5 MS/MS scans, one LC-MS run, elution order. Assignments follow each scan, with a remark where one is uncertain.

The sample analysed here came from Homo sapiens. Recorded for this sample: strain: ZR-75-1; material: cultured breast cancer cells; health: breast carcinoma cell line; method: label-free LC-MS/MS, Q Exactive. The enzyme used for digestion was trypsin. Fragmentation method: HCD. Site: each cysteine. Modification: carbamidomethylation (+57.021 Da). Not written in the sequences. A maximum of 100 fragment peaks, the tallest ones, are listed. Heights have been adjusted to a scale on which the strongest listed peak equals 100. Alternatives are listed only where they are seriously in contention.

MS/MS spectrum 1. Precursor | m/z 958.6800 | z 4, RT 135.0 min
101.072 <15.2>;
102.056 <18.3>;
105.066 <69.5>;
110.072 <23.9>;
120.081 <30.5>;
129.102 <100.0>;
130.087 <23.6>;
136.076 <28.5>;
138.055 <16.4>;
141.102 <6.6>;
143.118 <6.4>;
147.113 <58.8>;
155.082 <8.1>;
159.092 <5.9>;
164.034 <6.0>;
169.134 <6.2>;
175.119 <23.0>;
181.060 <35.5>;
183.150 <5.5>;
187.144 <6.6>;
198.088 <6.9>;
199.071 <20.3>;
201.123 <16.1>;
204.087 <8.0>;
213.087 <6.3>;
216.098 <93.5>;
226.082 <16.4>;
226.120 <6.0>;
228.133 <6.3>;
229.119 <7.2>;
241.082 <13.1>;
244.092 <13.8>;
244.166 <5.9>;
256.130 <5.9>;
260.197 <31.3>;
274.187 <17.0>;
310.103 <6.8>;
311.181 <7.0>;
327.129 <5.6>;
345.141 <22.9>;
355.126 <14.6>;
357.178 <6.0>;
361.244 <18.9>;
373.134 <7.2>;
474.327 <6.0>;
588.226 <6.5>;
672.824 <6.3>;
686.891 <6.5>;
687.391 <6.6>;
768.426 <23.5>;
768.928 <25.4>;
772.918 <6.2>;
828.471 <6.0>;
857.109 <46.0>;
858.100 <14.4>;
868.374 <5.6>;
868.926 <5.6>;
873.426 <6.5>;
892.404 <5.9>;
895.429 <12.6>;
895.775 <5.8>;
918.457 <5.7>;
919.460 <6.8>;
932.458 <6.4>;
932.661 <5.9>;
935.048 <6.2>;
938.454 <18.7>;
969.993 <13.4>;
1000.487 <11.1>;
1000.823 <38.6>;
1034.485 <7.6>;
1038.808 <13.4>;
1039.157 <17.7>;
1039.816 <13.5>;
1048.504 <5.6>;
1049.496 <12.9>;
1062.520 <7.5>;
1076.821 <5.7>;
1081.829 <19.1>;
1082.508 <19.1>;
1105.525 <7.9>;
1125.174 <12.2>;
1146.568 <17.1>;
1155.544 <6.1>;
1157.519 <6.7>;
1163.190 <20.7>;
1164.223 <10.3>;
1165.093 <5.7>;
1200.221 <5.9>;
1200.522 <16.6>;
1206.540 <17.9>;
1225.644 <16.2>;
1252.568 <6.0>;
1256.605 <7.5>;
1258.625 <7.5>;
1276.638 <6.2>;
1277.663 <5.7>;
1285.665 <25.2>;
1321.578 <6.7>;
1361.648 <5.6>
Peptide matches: {"SQENEEDGEEDPDRYVCSGVPGRPPGLEEELTLK isolated at M+1": "moderate, 65%", "SQEN[+0.9840]EEDGEEDPDRYVCSGVPGRPPGLEEELTLK": "very weak, 25%"}
Deamidation and a 13C precursor both add about 1 Da.
From protein: Presenilin-2 (PSEN2, P49810)
Measured neutral mass: 3830.691 Da (M+1 peak)
Ion assignments (first sequence): 147.11 y1; 260.20 y2; 361.24 y3; 474.33 y4; 768.43 y14^2+; 969.99 y18^2+; 857.11 y23^3+; 938.45 y25^3+; 1000.49 y27^3+; 1081.83 y29^3+; 216.10 b2; 345.14 b3; 588.23 b5; 1157.52 b31^3+; 129.10 y1-H2O; 130.09 y1-NH3; 1276.64 y23-NH3^2+; 198.09 b2-H2O; 199.07 b2-NH3; 327.13 b3-H2O; 311.18 int. PGR; 355.13 int. ENE-H2O; 373.13 int. ENE; 101.07 Imm-Q; 102.06 Imm-E; 136.08 Imm-Y; 768.93 y14^2+ isotope; 1000.82 y27^3+ isotope

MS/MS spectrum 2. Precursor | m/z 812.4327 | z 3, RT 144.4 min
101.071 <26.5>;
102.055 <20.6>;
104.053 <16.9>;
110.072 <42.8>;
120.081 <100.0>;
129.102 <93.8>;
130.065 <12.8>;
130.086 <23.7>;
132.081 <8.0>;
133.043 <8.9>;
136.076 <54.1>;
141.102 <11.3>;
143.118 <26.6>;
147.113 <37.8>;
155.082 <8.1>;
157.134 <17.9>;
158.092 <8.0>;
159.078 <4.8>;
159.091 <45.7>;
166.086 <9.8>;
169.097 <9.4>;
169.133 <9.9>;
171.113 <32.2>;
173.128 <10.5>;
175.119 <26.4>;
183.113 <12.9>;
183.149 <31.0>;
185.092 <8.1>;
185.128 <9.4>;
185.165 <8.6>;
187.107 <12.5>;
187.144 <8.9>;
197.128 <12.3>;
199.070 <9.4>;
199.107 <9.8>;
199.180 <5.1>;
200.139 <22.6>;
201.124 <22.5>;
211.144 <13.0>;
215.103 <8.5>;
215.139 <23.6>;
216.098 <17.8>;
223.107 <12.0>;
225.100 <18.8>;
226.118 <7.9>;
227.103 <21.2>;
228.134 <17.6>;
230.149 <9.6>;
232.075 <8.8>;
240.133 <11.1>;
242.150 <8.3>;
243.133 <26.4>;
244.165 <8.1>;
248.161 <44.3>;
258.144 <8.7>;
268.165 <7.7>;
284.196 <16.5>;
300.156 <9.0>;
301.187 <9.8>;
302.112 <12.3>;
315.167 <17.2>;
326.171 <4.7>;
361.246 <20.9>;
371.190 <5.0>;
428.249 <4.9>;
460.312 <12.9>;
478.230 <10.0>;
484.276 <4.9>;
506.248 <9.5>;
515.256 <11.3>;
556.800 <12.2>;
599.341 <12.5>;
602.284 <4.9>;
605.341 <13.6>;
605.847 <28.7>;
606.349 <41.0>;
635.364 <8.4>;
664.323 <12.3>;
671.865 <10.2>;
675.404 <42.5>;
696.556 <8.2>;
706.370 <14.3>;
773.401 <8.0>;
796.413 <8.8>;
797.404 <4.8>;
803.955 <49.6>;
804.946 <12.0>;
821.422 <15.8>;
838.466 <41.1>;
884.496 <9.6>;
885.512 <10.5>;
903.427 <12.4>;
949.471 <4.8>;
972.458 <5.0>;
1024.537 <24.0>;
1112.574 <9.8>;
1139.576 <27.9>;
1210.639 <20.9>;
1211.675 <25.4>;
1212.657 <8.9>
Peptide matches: {"LGLEAKKEENLADWYSQVITK": "very strong, 99%"}
From protein: Bifunctional glutamate/proline--tRNA ligase (EPRS1, P07814)
Measured neutral mass: 2434.276 Da
Ion assignments: 147.11 y1; 248.16 y2; 361.25 y3; 460.31 y4; 675.40 y6; 838.47 y7; 1024.54 y8; 1139.58 y9; 171.11 b2; 284.20 b3; 484.28 b5; 556.80 b10^2+; 706.37 b13^2+; 129.10 y1-H2O; 130.09 y1-NH3; 230.15 y2-H2O; 143.12 a2; 300.16 int. GLE; 315.17 int. SQV; 371.19 int. GLEA; 428.25 int. SQVI; 478.23 int. YSQV; 101.07 Imm-Q; 102.06 Imm-E; 136.08 Imm-Y; 159.09 Imm-W

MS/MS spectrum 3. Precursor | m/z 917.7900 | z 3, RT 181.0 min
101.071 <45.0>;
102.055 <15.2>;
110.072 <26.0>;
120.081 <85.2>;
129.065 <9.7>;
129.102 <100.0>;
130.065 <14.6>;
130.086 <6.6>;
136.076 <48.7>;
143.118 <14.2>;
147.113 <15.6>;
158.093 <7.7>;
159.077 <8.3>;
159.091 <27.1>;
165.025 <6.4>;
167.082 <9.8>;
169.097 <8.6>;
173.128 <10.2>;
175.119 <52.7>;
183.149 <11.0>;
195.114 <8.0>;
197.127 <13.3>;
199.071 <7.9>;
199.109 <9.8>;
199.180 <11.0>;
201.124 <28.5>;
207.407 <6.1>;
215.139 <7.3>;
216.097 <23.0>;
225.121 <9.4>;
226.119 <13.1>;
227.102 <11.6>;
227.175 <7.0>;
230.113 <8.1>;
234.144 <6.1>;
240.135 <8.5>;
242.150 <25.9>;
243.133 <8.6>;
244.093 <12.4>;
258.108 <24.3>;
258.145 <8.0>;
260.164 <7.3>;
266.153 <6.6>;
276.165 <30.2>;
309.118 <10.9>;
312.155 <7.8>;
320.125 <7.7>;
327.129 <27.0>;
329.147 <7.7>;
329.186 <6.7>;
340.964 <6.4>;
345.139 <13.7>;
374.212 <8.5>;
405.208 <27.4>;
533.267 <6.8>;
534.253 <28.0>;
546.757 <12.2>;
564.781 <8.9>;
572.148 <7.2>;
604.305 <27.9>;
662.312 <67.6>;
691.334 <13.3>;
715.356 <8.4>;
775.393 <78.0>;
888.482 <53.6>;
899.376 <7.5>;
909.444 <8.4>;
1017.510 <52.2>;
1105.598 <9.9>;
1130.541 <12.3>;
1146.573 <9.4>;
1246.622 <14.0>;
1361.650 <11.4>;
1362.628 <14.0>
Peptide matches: {"FAKDAASLESQLQDTQELLQEETR isolated at M+1": "strong, 90%"}
From protein: Myosin-10 (MYH10, P35580)
Measured neutral mass: 2750.348 Da (M+1 peak)
Ion assignments: 175.12 y1; 276.17 y2; 405.21 y3; 534.25 y4; 662.31 y5; 775.39 y6; 888.48 y7; 1017.51 y8; 1246.62 y10; 1361.65 y11; 909.44 y15^2+; 533.27 b5; 604.31 b6; 691.33 b7; 158.09 y1-NH3; 564.78 y9-NH3^2+; 1130.54 b11-H2O; 159.08 int. AS; 173.13 int. SL-CO; 199.18 int. LL-CO; 201.12 int. SL; 215.14 int. LE-CO; 216.10 int. SQ; 225.12 int. LE-H2O; 227.18 int. LL; 230.11 int. TQ; 242.15 int. QL; 243.13 int. LE; 244.09 int. QD; 258.11 int. QE; 327.13 int. ESQ-H2O; 345.14 int. ESQ; 101.07 Imm-Q; 102.06 Imm-E; 120.08 Imm-F

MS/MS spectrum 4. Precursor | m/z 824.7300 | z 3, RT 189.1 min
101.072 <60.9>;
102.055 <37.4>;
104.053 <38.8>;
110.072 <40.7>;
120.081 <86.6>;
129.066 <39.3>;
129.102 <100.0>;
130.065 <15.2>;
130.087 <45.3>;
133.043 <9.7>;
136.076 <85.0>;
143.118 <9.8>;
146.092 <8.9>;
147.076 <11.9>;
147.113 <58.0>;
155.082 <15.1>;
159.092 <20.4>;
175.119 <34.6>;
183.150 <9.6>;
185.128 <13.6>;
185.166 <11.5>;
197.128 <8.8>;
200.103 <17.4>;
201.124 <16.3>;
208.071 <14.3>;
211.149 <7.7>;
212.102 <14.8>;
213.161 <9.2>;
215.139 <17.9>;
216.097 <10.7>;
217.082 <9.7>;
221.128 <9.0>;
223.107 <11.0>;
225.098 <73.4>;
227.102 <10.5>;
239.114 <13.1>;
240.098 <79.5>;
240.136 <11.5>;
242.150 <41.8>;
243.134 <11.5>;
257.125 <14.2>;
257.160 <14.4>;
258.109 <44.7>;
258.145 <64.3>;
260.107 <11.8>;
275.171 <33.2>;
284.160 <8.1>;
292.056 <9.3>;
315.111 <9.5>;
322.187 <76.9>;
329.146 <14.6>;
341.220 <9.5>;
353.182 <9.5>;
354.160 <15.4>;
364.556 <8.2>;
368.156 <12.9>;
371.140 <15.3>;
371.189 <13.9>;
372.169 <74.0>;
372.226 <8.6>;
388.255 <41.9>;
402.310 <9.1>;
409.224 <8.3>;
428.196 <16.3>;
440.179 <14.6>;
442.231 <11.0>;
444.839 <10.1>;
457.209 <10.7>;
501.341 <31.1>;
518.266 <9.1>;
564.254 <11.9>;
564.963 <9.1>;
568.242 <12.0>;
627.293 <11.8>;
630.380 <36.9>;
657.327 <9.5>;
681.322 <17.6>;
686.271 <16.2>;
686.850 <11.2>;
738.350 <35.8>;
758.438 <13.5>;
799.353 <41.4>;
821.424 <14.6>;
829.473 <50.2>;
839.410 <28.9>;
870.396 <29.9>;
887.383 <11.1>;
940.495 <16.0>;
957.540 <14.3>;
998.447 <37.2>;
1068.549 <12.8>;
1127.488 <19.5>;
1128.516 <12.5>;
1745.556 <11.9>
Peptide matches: {"SHFPGCLAQEMQQQAQELLQK isolated at M+1": "moderate, 70%", "SHFPGCLAQEMQ[+0.9840]QQAQELLQK": "very weak, 15%", "SHFPGCLAQEMQQ[+0.9840]QAQELLQK": "very weak, 5%"}
From protein: Gem-associated protein 5 (GEMIN5, Q8TEQ6)
Measured neutral mass: 2471.168 Da (M+1 peak)
Ion assignments (first sequence): 147.11 y1; 275.17 y2; 388.26 y3; 501.34 y4; 630.38 y5; 758.44 y6; 829.47 y7; 957.54 y8; 225.10 b2; 372.17 b3; 686.27 b6; 799.35 b7; 870.40 b8; 998.45 b9; 1127.49 b10; 564.25 b10^2+; 129.10 y1-H2O; 130.09 y1-NH3; 257.16 y2-H2O; 258.15 y2-NH3; 354.16 b3-H2O; 315.11 int. PGC; 329.15 int. AQE; 353.18 int. QEL-H2O; 371.19 int. QEL; 428.20 int. PGCL; 442.23 int. LAQE; 627.29 int. PGCLAQ; 101.07 Imm-Q; 102.06 Imm-E; 104.05 Imm-M; 110.07 Imm-H; 120.08 Imm-F; 133.04 Imm-C(cam)

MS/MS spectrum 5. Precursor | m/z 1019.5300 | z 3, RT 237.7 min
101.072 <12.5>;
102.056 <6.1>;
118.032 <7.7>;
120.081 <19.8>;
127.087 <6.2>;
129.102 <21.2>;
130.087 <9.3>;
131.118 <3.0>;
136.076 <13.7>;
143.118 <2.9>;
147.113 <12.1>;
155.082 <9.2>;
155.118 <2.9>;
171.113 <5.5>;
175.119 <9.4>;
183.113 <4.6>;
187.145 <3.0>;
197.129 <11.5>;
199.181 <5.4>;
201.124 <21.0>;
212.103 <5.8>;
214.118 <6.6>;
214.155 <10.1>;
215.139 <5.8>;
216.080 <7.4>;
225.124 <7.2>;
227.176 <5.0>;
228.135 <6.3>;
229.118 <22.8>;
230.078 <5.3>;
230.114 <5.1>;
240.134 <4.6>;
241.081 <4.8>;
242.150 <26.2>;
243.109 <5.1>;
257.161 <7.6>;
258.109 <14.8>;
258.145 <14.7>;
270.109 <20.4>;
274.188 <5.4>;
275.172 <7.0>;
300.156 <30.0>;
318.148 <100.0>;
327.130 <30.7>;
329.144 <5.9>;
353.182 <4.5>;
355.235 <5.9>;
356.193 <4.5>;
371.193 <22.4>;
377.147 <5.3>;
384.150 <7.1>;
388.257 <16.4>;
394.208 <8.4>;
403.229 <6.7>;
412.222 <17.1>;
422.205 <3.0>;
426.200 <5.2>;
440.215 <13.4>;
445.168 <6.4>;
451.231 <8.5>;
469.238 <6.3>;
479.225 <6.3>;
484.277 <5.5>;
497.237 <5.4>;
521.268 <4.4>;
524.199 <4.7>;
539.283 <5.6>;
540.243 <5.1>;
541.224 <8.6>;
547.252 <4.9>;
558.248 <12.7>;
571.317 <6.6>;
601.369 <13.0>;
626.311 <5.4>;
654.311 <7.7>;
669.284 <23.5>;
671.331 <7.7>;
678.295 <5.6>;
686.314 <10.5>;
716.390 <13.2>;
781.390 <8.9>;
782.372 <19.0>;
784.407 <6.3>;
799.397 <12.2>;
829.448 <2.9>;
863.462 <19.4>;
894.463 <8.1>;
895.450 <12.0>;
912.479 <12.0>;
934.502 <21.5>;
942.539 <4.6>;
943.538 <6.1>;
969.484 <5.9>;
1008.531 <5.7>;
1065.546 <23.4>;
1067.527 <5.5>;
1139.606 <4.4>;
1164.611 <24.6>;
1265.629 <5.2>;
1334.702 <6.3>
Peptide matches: {"QISDNQILLQELGPGDGIVMAFDNVLQK isolated at M+1": "strong, 85%"}
From protein: Utrophin (UTRN, P46939)
Measured neutral mass: 3055.568 Da (M+1 peak)
Ion assignments: 147.11 y1; 275.17 y2; 388.26 y3; 601.37 y5; 716.39 y6; 863.46 y7; 934.50 y8; 1065.55 y9; 1164.61 y10; 1334.70 y12; 242.15 b2; 558.25 b5; 686.31 b6; 799.40 b7; 912.48 b8; 129.10 y1-H2O; 130.09 y1-NH3; 257.16 y2-H2O; 258.15 y2-NH3; 225.12 b2-NH3; 426.20 b4-H2O; 540.24 b5-H2O; 541.22 b5-NH3; 669.28 b6-NH3; 781.39 b7-H2O; 782.37 b7-NH3; 894.46 b8-H2O; 895.45 b8-NH3; 1008.53 b9-NH3; 1265.63 b11-NH3; 101.07 a1; 214.16 a2; 212.10 int. GPG; 230.08 int. GDG; 270.11 int. PGD; 300.16 int. ELG; 327.13 int. GPGD; 329.14 int. DNV; 353.18 int. LQE-H2O; 355.24 int. QIL; 356.19 int. NQI; 371.19 int. LQE; 377.15 int. FDN; 440.22 int. PGDGI; 445.17 int. SDNQ; 484.28 int. LLQE; 539.28 int. PGDGIV; 102.06 Imm-E; 120.08 Imm-F